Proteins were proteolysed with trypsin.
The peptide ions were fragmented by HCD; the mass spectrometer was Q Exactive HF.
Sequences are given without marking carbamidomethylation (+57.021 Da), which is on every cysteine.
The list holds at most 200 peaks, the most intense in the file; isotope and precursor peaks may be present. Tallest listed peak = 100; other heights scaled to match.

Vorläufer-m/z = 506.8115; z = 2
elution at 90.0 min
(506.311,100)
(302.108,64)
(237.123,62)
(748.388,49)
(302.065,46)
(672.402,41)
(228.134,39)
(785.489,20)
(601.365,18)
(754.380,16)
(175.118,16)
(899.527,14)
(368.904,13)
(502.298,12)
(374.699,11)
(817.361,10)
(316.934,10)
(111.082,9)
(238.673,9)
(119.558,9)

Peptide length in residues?
Peptide length = 9 residues.

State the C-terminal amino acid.
Arginine, i.e. R.

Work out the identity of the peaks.
175.118 = y_1, 228.134 = b_2, 502.298 = y_4, 601.365 = y_5, 672.402 = y_6, 785.489 = y_7, 899.527 = y_8

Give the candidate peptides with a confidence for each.
INLAVLVDR, probability 99%